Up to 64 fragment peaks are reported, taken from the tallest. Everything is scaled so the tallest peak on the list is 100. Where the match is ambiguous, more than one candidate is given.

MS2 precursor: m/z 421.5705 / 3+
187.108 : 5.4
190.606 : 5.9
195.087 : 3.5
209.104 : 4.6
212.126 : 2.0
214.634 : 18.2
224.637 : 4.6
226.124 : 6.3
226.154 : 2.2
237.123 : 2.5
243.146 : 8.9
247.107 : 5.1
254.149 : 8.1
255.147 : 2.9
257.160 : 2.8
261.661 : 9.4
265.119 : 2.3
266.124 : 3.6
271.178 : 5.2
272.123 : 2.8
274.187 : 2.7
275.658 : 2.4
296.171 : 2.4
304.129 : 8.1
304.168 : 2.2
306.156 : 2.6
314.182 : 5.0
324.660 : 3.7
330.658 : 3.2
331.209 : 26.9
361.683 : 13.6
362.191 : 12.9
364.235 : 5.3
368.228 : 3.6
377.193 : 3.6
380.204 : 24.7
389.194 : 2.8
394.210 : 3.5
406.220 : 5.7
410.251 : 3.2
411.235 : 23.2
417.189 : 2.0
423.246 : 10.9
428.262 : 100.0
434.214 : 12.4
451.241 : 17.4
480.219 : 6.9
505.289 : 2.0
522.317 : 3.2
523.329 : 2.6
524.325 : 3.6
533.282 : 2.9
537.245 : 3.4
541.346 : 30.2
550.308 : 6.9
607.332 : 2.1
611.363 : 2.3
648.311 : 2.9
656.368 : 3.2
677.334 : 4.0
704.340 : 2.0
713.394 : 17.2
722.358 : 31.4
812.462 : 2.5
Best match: [Carbamidomethyl]-KGHAVGDIPGVR
Estimated probability: 65%
Could also be: K[Carbamidomethyl]GHAVGDIPGVR (5%); anything else (30%)
Localization is not certain.
Ions assigned, assuming the first:
190.606: b3²⁺
195.087: internal GH
209.104: internal HA
214.634: y4²⁺
226.124: b4²⁺
243.146: b2
254.149: internal PGV
257.160: y2-NH3
266.124: internal GHA
271.178: y5²⁺
272.123: internal VGD
274.187: y2
275.658: b5²⁺
304.168: b6²⁺
314.182: y3-NH3
331.209: y3
361.683: b7²⁺
362.191: b3-H2O
380.204: b3
410.251: y4-H2O
411.235: y4-NH3
423.246: a4
428.262: y4
434.214: b4-NH3
451.241: b4
522.317: a5
533.282: b5-NH3
541.346: y5
550.308: b5
607.332: b6
656.368: y6
713.394: y7
722.358: b7
812.462: y8

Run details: Digested with trypsin. MS/MS on Q Exactive, fragmentation by HCD.